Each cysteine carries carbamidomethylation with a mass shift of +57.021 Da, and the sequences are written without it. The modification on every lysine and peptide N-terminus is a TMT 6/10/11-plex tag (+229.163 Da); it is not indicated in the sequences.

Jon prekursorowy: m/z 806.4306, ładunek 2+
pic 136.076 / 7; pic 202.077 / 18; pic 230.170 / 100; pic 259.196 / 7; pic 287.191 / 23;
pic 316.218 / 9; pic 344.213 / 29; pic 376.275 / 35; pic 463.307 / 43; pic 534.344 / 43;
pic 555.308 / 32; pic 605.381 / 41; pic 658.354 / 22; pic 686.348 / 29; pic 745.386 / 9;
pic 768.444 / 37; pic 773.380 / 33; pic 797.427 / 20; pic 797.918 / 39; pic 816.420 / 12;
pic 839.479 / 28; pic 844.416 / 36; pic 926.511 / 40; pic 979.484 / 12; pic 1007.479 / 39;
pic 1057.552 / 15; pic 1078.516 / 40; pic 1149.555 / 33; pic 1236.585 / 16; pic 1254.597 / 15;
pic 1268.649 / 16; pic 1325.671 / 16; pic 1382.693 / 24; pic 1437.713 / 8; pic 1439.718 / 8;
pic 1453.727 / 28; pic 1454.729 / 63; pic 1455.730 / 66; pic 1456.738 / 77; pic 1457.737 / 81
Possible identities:
#1 GGPNMSAYAASK, confident
Modifications: only the fixed ones
Elemental formula: C64[13C]8H116N16[15N]2O21S
Matched intensity: 69%
Cleavages seen: 10 of 11
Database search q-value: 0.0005
Measured neutral mass: 1610.847 Da
Order not fixed by the main ion series: P3-N4
Peak annotations: 136.076 imm. Y, 230.170 whole tag, 259.196 a1, 287.191 b1, 316.218 a2, 344.213 b2, 376.275 y1, 463.307 y2, 534.344 y3, 555.308 b4, 605.381 y4, 658.354 a5, 686.348 b5, 745.386 a6, 768.444 y5, 773.380 b6, 797.427 parent-H2O(2+), 797.918 parent-NH3(2+), 816.420 a7, 839.479 y6, 844.416 b7, 926.511 y7, 979.484 a8, 1007.479 b8, 1057.552 y8, 1078.516 b9, 1149.555 b10, 1236.585 b11, 1268.649 y10, 1325.671 y11

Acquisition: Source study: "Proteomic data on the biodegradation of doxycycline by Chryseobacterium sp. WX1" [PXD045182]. The sample was sourced from Chryseobacterium sp. P567. Proteins were cut into peptides with trypsin. The fragmentation method was HCD, and the measurements were made on Orbitrap Exploris 480.